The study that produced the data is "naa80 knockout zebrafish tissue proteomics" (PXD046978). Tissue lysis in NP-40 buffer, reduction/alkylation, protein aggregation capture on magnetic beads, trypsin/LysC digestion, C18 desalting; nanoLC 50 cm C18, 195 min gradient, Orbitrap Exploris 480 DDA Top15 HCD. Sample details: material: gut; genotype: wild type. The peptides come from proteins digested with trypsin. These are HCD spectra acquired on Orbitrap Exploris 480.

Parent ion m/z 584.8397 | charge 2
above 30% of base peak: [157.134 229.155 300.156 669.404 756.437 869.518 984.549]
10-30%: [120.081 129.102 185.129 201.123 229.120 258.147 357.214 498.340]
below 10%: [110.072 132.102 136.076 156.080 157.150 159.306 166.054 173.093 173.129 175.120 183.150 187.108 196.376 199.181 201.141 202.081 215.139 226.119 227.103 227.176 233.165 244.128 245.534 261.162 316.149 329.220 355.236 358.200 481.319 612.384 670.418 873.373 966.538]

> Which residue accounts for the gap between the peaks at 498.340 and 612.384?
It works out to 114.044, which fits asparagine (N) (residue mass 114.043).

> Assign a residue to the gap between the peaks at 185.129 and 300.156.
The residue matching the gap of 115.027 is aspartate (D), residue mass 115.027.

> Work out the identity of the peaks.
y1 at 175.12 | y4 at 498.34 | y5 at 612.38 | y6 at 669.40 | y7 at 756.44 | y8 at 869.52 | y9 at 984.55 | b2 at 185.13 | b3 at 300.16 | y9-H2O at 966.54 | a2 at 157.13 | int(LS-CO) at 173.13 | int(IL-CO) at 199.18 | int(LS) at 201.12 | int(IL) at 227.18 | int(ID) at 229.12 | int(LSG) at 258.15 | int(DLS) at 316.15

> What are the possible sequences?
AIDLSGNPILR - 0.99

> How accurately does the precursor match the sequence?
theoretical_mz=584.8379; error=+3.1 ppm.

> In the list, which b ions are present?
b2 and b3.

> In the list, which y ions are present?
y1, y4, y5, y6, y7, y8 and y9.